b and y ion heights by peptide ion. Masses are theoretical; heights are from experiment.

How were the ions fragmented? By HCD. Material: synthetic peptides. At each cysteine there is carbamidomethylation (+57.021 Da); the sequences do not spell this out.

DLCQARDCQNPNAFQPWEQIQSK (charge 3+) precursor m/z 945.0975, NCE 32
147.113 | 45 "y1"
229.118 | 82 "b2"
234.145 | 125 "y2"
362.203 | 120 "y3"
389.149 | 65 "b3"
475.287 | 98 "y4"
508.264 | 175 "y8++"
517.208 | 77 "b4"
603.346 | 125 "y5"
631.256 | 50 "b10++"
679.782 | 66 "b11++"
732.389 | 150 "y6"
744.346 | 46 "b6"
772.322 | 207 "b13++"
786.894 | 48 "y13++"
918.468 | 118 "y7"
1015.521 | 999 "y8"
1019.403 | 40 "b8"
1143.579 | 75 "y9"
1147.462 | 124 "b9"
1261.505 | 512 "b10"
1290.648 | 102 "y10"
1472.600 | 57 "b12"
1572.781 | 42 "y13"

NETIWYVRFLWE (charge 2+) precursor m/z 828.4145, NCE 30
244.093 | 474 "b2"
334.140 | 179 "y2"
345.140 | 213 "b3"
458.225 | 33 "b4"
605.306 | 40 "b9++"
644.304 | 51 "b5"
750.393 | 200 "y5"
849.462 | 190 "y6"
1012.525 | 422 "y7"
1062.537 | 88 "b8"
1198.604 | 999 "y8"
1209.605 | 80 "b9"
1311.688 | 209 "y9"
1322.689 | 184 "b10"
1412.736 | 212 "y10"

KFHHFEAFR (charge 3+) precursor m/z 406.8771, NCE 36
175.119 | 546 "y1"
275.648 | 12 "b4++"
276.171 | 31 "b2"
322.187 | 127 "y2"
393.224 | 669 "y3"
403.701 | 419 "y6++"
413.230 | 105 "b3"
449.222 | 4 "b7++"
472.230 | 117 "y7++"
522.267 | 655 "y4"
545.765 | 14 "y8++"
550.288 | 34 "b4"
669.336 | 999 "y5"
806.394 | 710 "y6"
943.453 | 14 "y7"

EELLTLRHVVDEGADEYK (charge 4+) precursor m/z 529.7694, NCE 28
147.113 | 292 "y1"
259.092 | 72 "b2"
277.626 | 107 "y4++"
310.176 | 473 "y2"
313.145 | 93 "y5++"
439.219 | 161 "y3"
544.606 | 66 "y14+++"
546.314 | 156 "b9++"
554.246 | 999 "y4"
582.300 | 170 "y15+++"
586.308 | 90 "b5"
619.995 | 200 "y16+++"
625.283 | 249 "y5"
682.304 | 261 "y6"
746.394 | 147 "b13++"
816.405 | 69 "y14++"
926.374 | 236 "y8"

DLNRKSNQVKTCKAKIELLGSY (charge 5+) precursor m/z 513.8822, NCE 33
182.081 | 999 "y1"
229.118 | 31 "b2"
269.113 | 167 "y2"
314.182 | 5 "b5++"
326.135 | 10 "y3"
357.698 | 20 "b6++"
414.720 | 18 "b7++"
478.749 | 26 "b8++"
497.284 | 15 "y9++"
499.262 | 18 "b4"
504.281 | 48 "y13+++"
524.947 | 47 "b13+++"
528.283 | 97 "b9++"
537.304 | 7 "y14+++"
548.626 | 23 "b14+++"
552.303 | 9 "y5"
561.332 | 46 "y10++"
591.325 | 34 "b15+++"
592.331 | 112 "b10++"
627.357 | 23 "b5"
629.019 | 42 "b16+++"
642.855 | 23 "b11++"
672.034 | 99 "b17+++"
689.714 | 20 "y18+++"
709.728 | 157 "b18+++"
714.389 | 62 "b6"
722.870 | 9 "b12++"
741.747 | 9 "y19+++"
747.423 | 27 "b19+++"
766.430 | 69 "b20+++"
786.917 | 15 "b13++"
822.436 | 11 "b14++"
828.432 | 11 "b7"
886.483 | 11 "b15++"
943.025 | 9 "b16++"
1007.547 | 8 "b17++"
1055.559 | 14 "b9"

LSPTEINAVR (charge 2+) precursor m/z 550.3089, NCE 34
175.119 | 388 "y1"
201.123 | 312 "b2"
274.187 | 45 "y2"
345.224 | 76 "y3"
450.251 | 999 "y8++"
459.267 | 227 "y4"
493.767 | 82 "y9++"
572.352 | 312 "y5"
641.350 | 38 "b6"
701.394 | 474 "y6"
802.442 | 545 "y7"
899.495 | 380 "y8"
986.527 | 43 "y9"

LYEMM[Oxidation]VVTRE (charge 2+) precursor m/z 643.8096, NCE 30
148.060 | 862 "y1"
277.155 | 927 "b2"
304.162 | 986 "y2"
375.694 | 56 "y6++"
405.209 | 561 "y3"
406.197 | 481 "b3"
441.215 | 205 "y7++"
504.278 | 637 "y4"
537.238 | 123 "b4"
570.283 | 80 "b9++"
587.268 | 124 "y9++"
603.346 | 596 "y5"
684.273 | 63 "b5"
750.381 | 541 "y6"
881.422 | 674 "y7"
882.410 | 237 "b7"
1010.465 | 999 "y8"
1173.528 | 189 "y9"

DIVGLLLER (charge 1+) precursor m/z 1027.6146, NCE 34
175.119 | 999 "y1"
229.118 | 96 "b2"
304.162 | 83 "y2"
328.187 | 67 "b3"
385.208 | 458 "b4"
417.246 | 93 "y3"
498.292 | 478 "b5"
530.330 | 79 "y4"
611.376 | 278 "b6"
643.414 | 49 "y5"
700.435 | 112 "y6"
724.460 | 95 "b7"
799.504 | 64 "y7"
912.588 | 943 "y8"

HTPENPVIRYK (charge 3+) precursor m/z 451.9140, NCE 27
147.113 | 24 "y1"
233.108 | 30 "b4++"
239.114 | 316 "b2"
290.130 | 62 "b5++"
290.184 | 23 "y4++"
310.176 | 20 "y2"
338.656 | 99 "b6++"
388.245 | 514 "y6++"
445.266 | 57 "y7++"
465.209 | 199 "b4"
466.277 | 70 "y3"
522.783 | 10 "b9++"
558.314 | 330 "y9++"
579.252 | 806 "b5"
579.361 | 999 "y4"
604.315 | 31 "b10++"
608.838 | 150 "y10++"
678.430 | 195 "y5"
775.482 | 281 "y6"
889.525 | 51 "y7"
1018.568 | 15 "y8"

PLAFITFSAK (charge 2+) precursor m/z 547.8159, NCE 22
147.113 | 32 "y1"
211.144 | 663 "b2"
218.150 | 17 "y2"
282.181 | 312 "b3"
305.182 | 19 "y3"
429.250 | 130 "b4"
442.747 | 9 "y8++"
452.250 | 37 "y4"
499.289 | 16 "y9++"
542.334 | 64 "b5"
553.298 | 156 "y5"
643.381 | 23 "b6"
666.382 | 191 "y6"
813.451 | 317 "y7"
884.488 | 999 "y8"
948.519 | 16 "b9"
997.572 | 181 "y9"

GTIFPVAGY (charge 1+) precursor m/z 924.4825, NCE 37
159.076 | 186 "b2"
182.081 | 989 "y1"
239.103 | 930 "y2"
272.160 | 454 "b3"
310.140 | 707 "y3"
409.208 | 173 "y4"
506.261 | 999 "y5"
516.282 | 70 "b5"
653.329 | 132 "y6"

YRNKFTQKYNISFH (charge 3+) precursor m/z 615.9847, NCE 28
156.077 | 999 "y1"
281.658 | 4 "b4++"
303.145 | 179 "y2"
320.172 | 26 "b2"
355.193 | 31 "b5++"
390.177 | 108 "y3"
405.716 | 36 "b6++"
454.735 | 62 "y7++"
469.746 | 40 "b7++"
503.261 | 59 "y4"
518.764 | 12 "y8++"
533.793 | 339 "b8++"
562.310 | 58 "b4"
569.288 | 33 "y9++"
615.325 | 190 "b9++"
617.304 | 120 "y5"
642.822 | 15 "y10++"
672.346 | 74 "b10++"
706.870 | 17 "y11++"
709.378 | 62 "b5"
728.888 | 98 "b11++"
763.891 | 55 "y12++"
772.404 | 118 "b12++"
780.367 | 217 "y6"
810.426 | 42 "b6"
845.939 | 326 "b13++"
908.462 | 75 "y7"
938.484 | 80 "b7"
1036.521 | 10 "y8"
1066.579 | 16 "b8"
1137.569 | 12 "y9"
1229.643 | 7 "b9"